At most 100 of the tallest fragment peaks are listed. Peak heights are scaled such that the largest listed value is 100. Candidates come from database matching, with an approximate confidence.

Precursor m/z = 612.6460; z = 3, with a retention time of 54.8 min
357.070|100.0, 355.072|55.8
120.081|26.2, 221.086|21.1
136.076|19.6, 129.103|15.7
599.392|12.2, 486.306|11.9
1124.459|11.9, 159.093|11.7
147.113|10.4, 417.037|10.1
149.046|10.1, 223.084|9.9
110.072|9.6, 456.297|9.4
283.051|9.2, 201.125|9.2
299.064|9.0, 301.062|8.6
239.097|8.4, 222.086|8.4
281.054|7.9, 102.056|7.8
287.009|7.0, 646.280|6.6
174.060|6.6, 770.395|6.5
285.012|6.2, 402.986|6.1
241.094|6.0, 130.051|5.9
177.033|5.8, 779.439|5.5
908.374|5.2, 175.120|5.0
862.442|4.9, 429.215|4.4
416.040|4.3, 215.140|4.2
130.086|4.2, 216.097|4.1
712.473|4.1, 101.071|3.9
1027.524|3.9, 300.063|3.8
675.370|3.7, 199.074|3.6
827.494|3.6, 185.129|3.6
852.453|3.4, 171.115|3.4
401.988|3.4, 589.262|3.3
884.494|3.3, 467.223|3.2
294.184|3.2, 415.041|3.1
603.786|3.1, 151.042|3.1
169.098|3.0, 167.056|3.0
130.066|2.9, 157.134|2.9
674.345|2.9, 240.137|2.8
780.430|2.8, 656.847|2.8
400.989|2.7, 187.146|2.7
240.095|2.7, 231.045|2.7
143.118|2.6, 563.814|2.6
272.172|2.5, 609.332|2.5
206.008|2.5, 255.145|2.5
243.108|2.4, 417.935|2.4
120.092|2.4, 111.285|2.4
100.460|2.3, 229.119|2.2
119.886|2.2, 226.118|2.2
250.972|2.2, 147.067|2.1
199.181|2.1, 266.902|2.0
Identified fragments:
Imm-F 120.08
y_5 599.39
y_4 486.31
b_10 1124.46
Imm-E 102.06
b_6 646.28
b_8 908.37
y_1 175.12
y_6 712.47
y_7 827.49
b_5 589.26
y_2 272.17
y_2-NH3 255.15
Proposed sequence: RDSTEGFDTDIITLPR [0.90]
Mods: none; Precursor error: +5.5 ppm; Share of listed intensity explained: 16%; Bonds covered: 9 of 15; Protein match: Fructose-1,6-bisphosphatase (FBP1, P09201); Residues: 10-25; Protein's organism: Saccharomyces cerevisiae; Observed mass: 1834.916 Da; Residues the ladder does not order: R1-E5, F7-D8, T13-L14

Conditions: Species sampled: Saccharomyces cerevisiae. Conditions of this sample: material: mitochondria; genotype: fmp40 deletion; method: Orbitrap Exploris 480, DDA positive mode. Enzymatic digestion was performed using trypsin. Dissociation method: HCD.